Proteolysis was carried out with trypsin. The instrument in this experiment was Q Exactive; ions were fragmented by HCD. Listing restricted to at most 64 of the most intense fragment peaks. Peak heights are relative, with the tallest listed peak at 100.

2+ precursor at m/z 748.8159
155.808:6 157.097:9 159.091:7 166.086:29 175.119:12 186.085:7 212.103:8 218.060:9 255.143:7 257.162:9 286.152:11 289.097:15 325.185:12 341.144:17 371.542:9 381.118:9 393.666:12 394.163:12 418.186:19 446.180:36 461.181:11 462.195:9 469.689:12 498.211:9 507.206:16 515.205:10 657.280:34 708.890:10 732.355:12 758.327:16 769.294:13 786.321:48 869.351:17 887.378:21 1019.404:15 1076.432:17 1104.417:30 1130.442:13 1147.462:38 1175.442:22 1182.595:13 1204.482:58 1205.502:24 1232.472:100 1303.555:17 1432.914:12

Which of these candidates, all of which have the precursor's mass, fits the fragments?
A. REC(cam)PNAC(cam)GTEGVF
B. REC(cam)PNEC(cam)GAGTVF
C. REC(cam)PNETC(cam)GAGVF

C = REC(cam)PNETC(cam)GAGVF. b and y ions matched: 6 for A, 7 for B and 10 for C.

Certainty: confident
Interpreted peaks:
m/z 166.086: y1
m/z 286.152: b2
m/z 446.180: b3
m/z 657.280: b5
m/z 786.321: b6
m/z 393.666: b6++
m/z 887.378: b7
m/z 1104.417: b9
m/z 1175.442: b10
m/z 1232.472: b11
m/z 769.294: b6-NH3
m/z 869.351: b7-H2O
m/z 515.205: b8-H2O++
m/z 418.186: a3
m/z 758.327: a6
m/z 1076.432: a9
m/z 1147.462: a10
m/z 1204.482: a11
m/z 157.097: internal GV
m/z 186.085: internal GAG
m/z 212.103: internal PN
m/z 218.060: internal C(cam)G
m/z 289.097: internal C(cam)GA
m/z 341.144: internal PNE